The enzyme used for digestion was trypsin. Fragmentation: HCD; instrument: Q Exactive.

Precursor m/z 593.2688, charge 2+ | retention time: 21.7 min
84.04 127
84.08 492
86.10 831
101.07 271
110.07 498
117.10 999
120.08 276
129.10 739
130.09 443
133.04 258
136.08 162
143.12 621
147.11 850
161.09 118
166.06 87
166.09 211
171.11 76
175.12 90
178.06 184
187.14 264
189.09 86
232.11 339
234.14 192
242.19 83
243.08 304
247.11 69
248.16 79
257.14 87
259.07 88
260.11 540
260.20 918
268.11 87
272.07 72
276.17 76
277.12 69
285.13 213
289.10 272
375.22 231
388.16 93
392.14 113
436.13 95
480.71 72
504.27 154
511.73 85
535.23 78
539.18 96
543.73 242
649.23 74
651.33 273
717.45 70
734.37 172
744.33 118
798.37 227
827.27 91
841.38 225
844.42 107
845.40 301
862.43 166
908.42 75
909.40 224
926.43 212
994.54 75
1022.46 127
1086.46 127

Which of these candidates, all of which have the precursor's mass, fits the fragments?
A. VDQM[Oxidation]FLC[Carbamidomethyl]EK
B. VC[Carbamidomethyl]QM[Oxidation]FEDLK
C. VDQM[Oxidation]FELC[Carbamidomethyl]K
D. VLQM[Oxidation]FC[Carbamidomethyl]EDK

Candidate B.

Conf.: 0.99
Peak identities:
ion	m/z
y2	260.20
y1	147.11
Imm-L/I	86.10
y1-H2O	129.10
b2	260.11
Imm-K-NH3	84.08
y1-NH3	130.09
a2	232.11
Imm-F	120.08
y5	651.33
internal C[Carbamidomethyl]Q	289.10
Imm-Q	101.07
Imm-C(cam)	133.04
y8++	543.73
y3	375.22
y6	798.37
y7-NH3	909.40
y7	926.43
y6-CH4SO	734.37
y7-CH4SO	862.43
y4	504.27
Imm-E-H2O	84.04
y8-CH4SO	1022.46
y8	1086.46
internal FED	392.14
internal M[Oxidation]FED	539.18
internal C[Carbamidomethyl]QM[Oxidation]	436.13
b3	388.16
y8-CH4SO++	511.73
y2-H2O	242.19
y7-H2O	908.42
internal FE	277.12